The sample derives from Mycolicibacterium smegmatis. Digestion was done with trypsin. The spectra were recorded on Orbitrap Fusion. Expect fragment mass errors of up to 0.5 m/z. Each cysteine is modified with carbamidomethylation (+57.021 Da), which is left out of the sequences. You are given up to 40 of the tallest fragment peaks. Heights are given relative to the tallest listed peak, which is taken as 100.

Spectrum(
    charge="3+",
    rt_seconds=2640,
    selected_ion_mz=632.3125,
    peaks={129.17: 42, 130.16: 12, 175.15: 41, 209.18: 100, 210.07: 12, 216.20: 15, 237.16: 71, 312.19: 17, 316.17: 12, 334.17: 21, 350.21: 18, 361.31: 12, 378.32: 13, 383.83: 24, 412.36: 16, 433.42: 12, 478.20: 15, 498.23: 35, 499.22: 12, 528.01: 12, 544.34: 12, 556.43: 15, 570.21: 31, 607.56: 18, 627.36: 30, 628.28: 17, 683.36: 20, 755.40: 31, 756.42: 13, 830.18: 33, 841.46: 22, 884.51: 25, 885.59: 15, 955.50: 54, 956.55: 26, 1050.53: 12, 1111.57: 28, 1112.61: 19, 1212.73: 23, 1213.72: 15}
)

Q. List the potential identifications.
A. {"HVMSDITGVAEKEWHR": 0.99}

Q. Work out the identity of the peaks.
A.
175.15  y1
312.19  y2
498.23  y3
627.36  y4
755.40  y5
378.32  y5^2+
884.51  y6
955.50  y7
478.20  y7^2+
528.01  y8^2+
1111.57  y9
556.43  y9^2+
1212.73  y10
830.18  y14^2+
237.16  b2
570.21  b5
683.36  b6
841.46  b8
350.21  b3-H2O
412.36  b8-H2O^2+
209.18  a2
499.22  y3 isotope
756.42  y5 isotope
885.59  y6 isotope
956.55  y7 isotope
1112.61  y9 isotope
1213.72  y10 isotope

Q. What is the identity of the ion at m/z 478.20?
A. The signal at m/z 478.20 is annotated y7^2+: the last 7 residues (AEKEWHR), charge 2+.

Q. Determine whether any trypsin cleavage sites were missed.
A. 1; cleavage was missed after K12.

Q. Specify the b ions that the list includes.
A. b2, b5, b6 and b8.

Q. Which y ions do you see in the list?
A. y1, y2, y3, y4, y5, y6, y7, y8, y9, y10 and y14.